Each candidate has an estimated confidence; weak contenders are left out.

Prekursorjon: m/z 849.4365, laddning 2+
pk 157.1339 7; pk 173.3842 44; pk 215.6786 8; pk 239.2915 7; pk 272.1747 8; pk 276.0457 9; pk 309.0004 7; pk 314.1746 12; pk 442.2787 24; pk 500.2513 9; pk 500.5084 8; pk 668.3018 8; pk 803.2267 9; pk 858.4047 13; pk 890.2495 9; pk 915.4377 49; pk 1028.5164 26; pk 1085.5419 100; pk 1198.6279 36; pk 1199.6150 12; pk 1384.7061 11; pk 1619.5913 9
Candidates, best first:
#1 AIEWLGLGWDDGPIR [99%]
Elemental formula: C79H116N20O22; Calculated monoisotopic mass: 1696.8573 Da; Precursor error: +0.7 ppm; Share of listed intensity explained: 68%; Bond coverage: 7 of 14; Protein: Glutamate--tRNA ligase (gltX, A0A0D8FW12); Location: 64-78; Species: Ferrimicrobium acidiphilum
Fragment assignments:
pk 157.1339 7 a2+; pk 173.3842 44 none; pk 215.6786 8 none; pk 239.2915 7 none; pk 272.1747 8 none; pk 276.0457 9 none; pk 309.0004 7 none; pk 314.1746 12 b3+; pk 442.2787 24 y4+; pk 500.2513 9 b4+; pk 500.5084 8 none; pk 668.3018 8 none; pk 803.2267 9 none; pk 858.4047 13 y7+; pk 890.2495 9 none; pk 915.4377 49 y8+; pk 1028.5164 26 y9+; pk 1085.5419 100 y10+; pk 1198.6279 36 y11+; pk 1199.6150 12 none; pk 1384.7061 11 y12+; pk 1619.5913 9 none

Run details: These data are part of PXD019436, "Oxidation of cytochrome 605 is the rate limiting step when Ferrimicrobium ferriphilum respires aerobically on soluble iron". Source organism: Ferrimicrobium acidiphilum DSM 19497. Sample conditions: strain: DSM 19497; material: cells. Digestion: trypsin. Setup: Orbitrap Fusion, HCD.